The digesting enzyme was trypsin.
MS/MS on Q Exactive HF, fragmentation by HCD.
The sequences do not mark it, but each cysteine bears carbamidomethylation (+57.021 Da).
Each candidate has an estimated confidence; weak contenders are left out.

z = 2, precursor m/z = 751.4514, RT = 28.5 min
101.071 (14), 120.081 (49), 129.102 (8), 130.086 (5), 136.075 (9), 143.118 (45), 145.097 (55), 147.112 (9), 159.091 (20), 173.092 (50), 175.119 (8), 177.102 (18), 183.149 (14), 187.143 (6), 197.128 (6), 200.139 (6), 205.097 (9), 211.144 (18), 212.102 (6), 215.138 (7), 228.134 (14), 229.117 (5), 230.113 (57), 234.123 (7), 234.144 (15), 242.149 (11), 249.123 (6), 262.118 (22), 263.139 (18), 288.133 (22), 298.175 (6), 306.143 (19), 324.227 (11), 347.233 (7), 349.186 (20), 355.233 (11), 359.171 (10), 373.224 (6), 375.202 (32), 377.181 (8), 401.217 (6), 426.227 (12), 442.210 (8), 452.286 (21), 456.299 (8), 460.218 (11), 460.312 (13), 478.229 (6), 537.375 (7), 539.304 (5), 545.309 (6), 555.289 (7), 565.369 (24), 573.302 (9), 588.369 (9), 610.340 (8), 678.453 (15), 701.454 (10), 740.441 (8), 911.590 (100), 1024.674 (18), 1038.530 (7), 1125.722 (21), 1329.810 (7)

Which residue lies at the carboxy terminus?
K, lysine.

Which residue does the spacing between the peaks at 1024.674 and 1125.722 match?
Between the peaks lies a gap of 101.048, matching threonine (T), for which the residue mass is 101.048.

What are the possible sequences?
TAGFTLPLLQLLSK
Assignment confidence: 99%

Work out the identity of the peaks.
imm. Q (101.071), imm. F (120.081), y1-18 (129.102), y1-17 (130.086), a2 (145.097), y1 (147.112), b2 (173.092), GF-28 internal (177.102), LP-28 internal (183.149), TL-28 internal (187.143), TL-18 internal (197.128), GF internal (205.097), LP internal (211.144), b3-18 (212.102), TL internal (215.138), b3 (230.113), y2 (234.144), LQ internal (242.149), FT internal (249.123), GFT-18 internal (288.133), GFT internal (306.143), LPL internal (324.227), a4 (349.186), LLQ internal (355.233), b4-18 (359.171), b4 (377.181), PLLQ internal (452.286), y8^2+ (456.299), b5-18 (460.218), y4 (460.312), b5 (478.229), PLLQL internal (565.369), b6-18 (573.302), y5 (588.369), PLLQLL internal (678.453), y6 (701.454), y8 (911.590), y9 (1024.674), y10 (1125.722), y12 (1329.810)

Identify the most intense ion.
For m/z 911.590, the assignment is y8: the last 8 residues (PLLQLLSK), charge 1+.

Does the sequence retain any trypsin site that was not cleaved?
Zero missed sites.

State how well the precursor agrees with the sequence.
A theoretical m/z of 751.4531 puts the error at -2.2 ppm.